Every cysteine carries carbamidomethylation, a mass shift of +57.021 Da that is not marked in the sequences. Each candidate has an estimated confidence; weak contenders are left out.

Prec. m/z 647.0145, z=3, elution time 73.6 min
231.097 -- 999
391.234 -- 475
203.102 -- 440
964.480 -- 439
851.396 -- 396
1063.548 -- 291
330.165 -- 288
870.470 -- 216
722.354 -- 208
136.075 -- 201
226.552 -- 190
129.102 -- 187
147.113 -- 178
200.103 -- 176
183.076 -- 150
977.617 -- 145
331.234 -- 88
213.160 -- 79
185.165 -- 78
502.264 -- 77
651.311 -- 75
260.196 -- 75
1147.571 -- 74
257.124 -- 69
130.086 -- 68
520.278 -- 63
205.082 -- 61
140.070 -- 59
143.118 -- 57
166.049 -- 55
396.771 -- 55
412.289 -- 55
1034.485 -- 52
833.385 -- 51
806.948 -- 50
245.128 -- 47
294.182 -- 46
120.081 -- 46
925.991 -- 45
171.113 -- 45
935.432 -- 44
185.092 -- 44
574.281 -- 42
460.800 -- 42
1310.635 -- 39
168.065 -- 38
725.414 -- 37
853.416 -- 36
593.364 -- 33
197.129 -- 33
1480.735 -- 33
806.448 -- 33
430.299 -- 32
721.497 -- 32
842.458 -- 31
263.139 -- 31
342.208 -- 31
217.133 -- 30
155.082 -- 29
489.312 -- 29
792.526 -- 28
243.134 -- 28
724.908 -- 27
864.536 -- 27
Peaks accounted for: {"147.113": "y1 +K", "260.196": "y2 +L", "331.234": "y3 +A", "430.299": "y4 +V", "593.364": "y5 +Y", "724.908": "y13^2+", "870.470": "y16^2+ +GAY", "200.103": "b2 +AQ", "257.124": "b3 +G", "129.102": "y1-H2O", "130.086": "y1-NH3", "412.289": "y4-H2O", "925.991": "y17-NH3^2+", "183.076": "b2-NH3", "136.075": "imm Y", "725.414": "y13^2+ iso1"}
Sequence: AQGAYSGRDIDVLYVALK
ID confidence: 99%
Close rivals: none
Chemical formula: C87H139N23O27
Matched intensity: 23%
Cleavages seen: 8 of 17
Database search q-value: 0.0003
From protein: DUF2179 domain-containing protein (Ferpe_0217, H9UA25)
Taxon: Fervidobacterium pennivorans
Measured neutral mass: 1938.022 Da
Order not shown by the fragments: A1-Q2, A4-Y5, S6-L13

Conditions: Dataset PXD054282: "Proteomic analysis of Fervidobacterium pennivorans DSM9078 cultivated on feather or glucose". Sample: Fervidobacterium pennivorans DSM 9078. Recorded for this sample: strain: DSM 9078; genome: CP003260. Proteolysis was carried out with trypsin. MS used: Orbitrap Exploris 480.